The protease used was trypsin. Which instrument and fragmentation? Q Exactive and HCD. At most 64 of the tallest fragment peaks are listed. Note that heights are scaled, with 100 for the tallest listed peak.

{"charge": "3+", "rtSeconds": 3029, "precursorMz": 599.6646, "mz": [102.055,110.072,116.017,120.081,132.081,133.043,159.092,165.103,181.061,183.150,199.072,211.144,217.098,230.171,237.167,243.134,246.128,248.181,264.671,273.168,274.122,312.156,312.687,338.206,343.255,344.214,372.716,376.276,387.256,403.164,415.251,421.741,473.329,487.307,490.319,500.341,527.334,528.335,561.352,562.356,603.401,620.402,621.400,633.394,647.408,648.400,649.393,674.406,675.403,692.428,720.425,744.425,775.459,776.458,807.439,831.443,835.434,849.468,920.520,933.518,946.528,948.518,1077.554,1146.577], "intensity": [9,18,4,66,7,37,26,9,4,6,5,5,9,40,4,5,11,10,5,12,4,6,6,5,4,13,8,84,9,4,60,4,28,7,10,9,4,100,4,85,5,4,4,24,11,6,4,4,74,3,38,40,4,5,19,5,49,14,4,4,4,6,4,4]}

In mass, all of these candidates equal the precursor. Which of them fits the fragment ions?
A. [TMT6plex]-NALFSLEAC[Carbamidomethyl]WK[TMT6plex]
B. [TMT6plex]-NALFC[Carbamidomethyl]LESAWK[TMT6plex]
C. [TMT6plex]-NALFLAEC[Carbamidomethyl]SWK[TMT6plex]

Option B.

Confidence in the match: very high
Marked peaks: 528.335 b(3), 562.356 y(2), 376.276 y(1), 675.403 b(4), 120.081 imm(F), 415.251 b(2), 835.434 b(5), 230.171 tag ion, 720.425 y(4), 133.043 imm(C(cam)), 159.092 imm(W), 633.394 y(3), 807.439 a(5), 849.468 y(5), 344.214 b(1), 273.168 y(2)-NH3++, 246.128 int(C[Carbamidomethyl]L-CO), 647.408 a(4), 387.256 a(2), 102.055 imm(E), 500.341 a(3), 948.518 b(6), 243.134 int(LE), 274.122 int(C[Carbamidomethyl]L), 920.520 a(6), 403.164 int(C[Carbamidomethyl]LE), 1146.577 b(8)-H2O, 1077.554 b(7)